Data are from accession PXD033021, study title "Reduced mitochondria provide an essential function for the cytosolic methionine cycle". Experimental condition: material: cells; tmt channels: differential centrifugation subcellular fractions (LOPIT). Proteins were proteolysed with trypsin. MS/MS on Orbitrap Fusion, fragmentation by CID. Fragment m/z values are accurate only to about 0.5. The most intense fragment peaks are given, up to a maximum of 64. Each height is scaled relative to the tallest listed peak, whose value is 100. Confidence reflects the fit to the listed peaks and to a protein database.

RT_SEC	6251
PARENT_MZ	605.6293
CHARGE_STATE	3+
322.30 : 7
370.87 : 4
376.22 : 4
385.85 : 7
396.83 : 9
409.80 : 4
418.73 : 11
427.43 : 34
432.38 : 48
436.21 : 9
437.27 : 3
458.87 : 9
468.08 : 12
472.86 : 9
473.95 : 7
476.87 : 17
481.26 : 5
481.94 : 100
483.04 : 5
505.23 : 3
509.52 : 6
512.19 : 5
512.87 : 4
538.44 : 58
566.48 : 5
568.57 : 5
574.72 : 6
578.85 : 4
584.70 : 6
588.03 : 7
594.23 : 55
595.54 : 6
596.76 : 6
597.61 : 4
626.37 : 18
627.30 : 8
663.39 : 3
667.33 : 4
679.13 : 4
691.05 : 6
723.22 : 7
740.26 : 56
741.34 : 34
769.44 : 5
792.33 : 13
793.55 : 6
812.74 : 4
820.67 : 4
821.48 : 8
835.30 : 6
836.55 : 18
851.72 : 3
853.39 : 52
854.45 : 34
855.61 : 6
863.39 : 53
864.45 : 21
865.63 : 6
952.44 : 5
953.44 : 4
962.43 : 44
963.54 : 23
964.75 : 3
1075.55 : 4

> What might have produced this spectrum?
1. (tmt)-M(ox)QDGDAVINW(kyn)NFR (90%)

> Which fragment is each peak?
481.94 = b7^2; 538.44 = b8^2; 740.26 = y5; 863.39 = b6; 853.39 = y6; 432.38 = b6^2; 962.43 = b7; 854.45 = y6 isotope; 427.43 = y6^2; 741.34 = y5 isotope; 963.54 = b7 isotope; 864.45 = b6 isotope; 626.37 = y4; 476.87 = y7^2; 792.33 = b5; 436.21 = y3; 396.83 = b5^2; 472.86 = b7-18^2; 627.30 = y4 isotope; 322.30 = y2; 952.44 = y7; 1075.55 = b8; 437.27 = y3 isotope; 505.23 = b2